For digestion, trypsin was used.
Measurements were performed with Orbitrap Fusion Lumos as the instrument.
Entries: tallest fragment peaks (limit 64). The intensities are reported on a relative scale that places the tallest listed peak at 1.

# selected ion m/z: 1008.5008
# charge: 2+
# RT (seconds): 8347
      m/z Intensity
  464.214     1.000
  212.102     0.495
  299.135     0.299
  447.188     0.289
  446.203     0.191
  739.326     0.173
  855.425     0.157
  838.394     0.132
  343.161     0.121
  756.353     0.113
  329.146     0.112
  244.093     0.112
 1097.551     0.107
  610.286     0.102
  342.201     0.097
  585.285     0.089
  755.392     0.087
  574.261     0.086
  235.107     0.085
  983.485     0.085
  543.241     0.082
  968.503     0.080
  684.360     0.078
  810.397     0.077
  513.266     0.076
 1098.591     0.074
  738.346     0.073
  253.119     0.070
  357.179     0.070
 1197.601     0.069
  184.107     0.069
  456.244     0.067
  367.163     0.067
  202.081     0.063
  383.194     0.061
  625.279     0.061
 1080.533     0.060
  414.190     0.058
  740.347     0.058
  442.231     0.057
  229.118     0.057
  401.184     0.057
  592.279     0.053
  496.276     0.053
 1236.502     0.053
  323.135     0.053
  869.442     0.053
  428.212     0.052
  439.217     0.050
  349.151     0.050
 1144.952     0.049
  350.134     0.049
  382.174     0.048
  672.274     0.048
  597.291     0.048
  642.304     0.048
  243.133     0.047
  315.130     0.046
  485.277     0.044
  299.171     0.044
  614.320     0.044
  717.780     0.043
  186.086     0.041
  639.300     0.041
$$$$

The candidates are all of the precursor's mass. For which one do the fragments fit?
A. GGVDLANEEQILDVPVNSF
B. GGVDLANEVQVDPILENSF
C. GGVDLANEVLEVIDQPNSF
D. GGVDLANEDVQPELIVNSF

Answer: C (GGVDLANEVLEVIDQPNSF). Count of matched b and y ions: 6 for A, 8 for B, 11 for C and 6 for D.

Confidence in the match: 0.99
Fragment annotation: {"y2+": 253.119, "y3+": 367.163, "y4+": 464.214, "y5+": 592.279, "b4+": 329.146, "b5+": 442.231, "b6+": 513.266, "b8+": 756.353, "b9+": 855.425, "b10+": 968.503, "b11+": 1097.551, "y2-H2O+": 235.107, "y3-H2O+": 349.151, "y3-NH3+": 350.134, "y4-H2O+": 446.203, "y4-NH3+": 447.188, "y5-H2O+": 574.261, "b7-NH3+": 610.286, "b8-H2O+": 738.346, "b8-NH3+": 739.326, "b9-NH3+": 838.394, "b11-NH3+": 1080.533, "internal PN-CO": 184.107, "internal AN": 186.086, "internal NS": 202.081, "internal PN": 212.102, "internal DL": 229.118, "internal LE": 243.133, "internal NE": 244.093, "internal PNS": 299.135, "internal LAN": 299.171, "internal ANE": 315.130, "internal EVL": 342.201, "internal NEV": 343.161, "internal IDQ": 357.179, "internal LANE": 428.212, "internal NEVL": 456.244}